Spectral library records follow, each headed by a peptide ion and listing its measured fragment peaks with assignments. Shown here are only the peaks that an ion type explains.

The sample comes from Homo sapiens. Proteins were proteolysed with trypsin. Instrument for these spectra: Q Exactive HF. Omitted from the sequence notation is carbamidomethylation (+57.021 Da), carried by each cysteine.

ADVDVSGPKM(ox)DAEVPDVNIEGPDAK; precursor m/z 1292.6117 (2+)
Peak: 2033.9875 / 8 = b_20-CH4SO, Peak: 1642.7198 / 8 = b_16, Peak: 1568.7500 / 8 = y_15, Peak: 1453.7253 / 11 = y_14, Peak: 1430.6560 / 34 = b_14
Peak: 1382.6808 / 7 = y_13, Peak: 1366.6558 / 20 = b_14-CH4SO, Peak: 1331.5876 / 10 = b_13, Peak: 1284.1033 / 13 = precursor-NH3 2+, Peak: 1267.5831 / 7 = b_13-CH4SO
Peak: 1260.6204 / 100 = precursor-CH4SO 2+, Peak: 1199.5830 / 8 = y_23 2+, Peak: 1167.5808 / 7 = y_23-CH4SO 2+, Peak: 1154.5739 / 81 = y_11, Peak: 1131.5071 / 8 = b_11
Peak: 1092.5356 / 8 = y_21 2+, Peak: 1043.0000 / 11 = y_20 2+, Peak: 1010.9934 / 8 = y_20-CH4SO 2+, Peak: 999.4858 / 10 = y_19 2+, Peak: 970.9731 / 7 = y_18 2+
Peak: 942.4933 / 23 = y_9, Peak: 843.4246 / 17 = y_8, Peak: 729.3802 / 12 = y_7, Peak: 616.2964 / 29 = y_6, Peak: 598.2853 / 9 = y_6-H2O
Peak: 487.2532 / 58 = y_5, Peak: 430.2318 / 19 = y_4, Peak: 426.2003 / 7 = PDVN internal, Peak: 401.1682 / 14 = b_4, Peak: 226.1561 / 9 = PK internal
Peak: 218.1508 / 24 = y_2, Peak: 129.1025 / 8 = y_1-H2O
Confidence: 0.99

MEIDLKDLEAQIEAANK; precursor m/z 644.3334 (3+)
Peak: 1201.6073 / 21 = y_11, Peak: 973.5034 / 13 = y_9, Peak: 844.4542 / 24 = y_8, Peak: 827.4437 / 18 = y_15-NH3 2+, Peak: 773.4193 / 16 = y_7
Peak: 756.3967 / 13 = y_7-NH3, Peak: 532.2748 / 41 = y_5, Peak: 514.2631 / 14 = y_5-H2O, Peak: 403.2322 / 28 = y_4, Peak: 332.1940 / 16 = y_3
Peak: 261.1562 / 35 = y_2, Peak: 261.0916 / 75 = b_2, Peak: 244.1306 / 22 = y_2-NH3, Peak: 243.1352 / 14 = EI internal, Peak: 233.0964 / 67 = a_2
Peak: 229.1185 / 17 = ID internal, Peak: 215.1394 / 18 = EI-CO internal, Peak: 201.1242 / 26 = ID-CO internal, Peak: 147.1133 / 33 = y_1, Peak: 129.1027 / 100 = y_1-H2O
Confidence: 0.99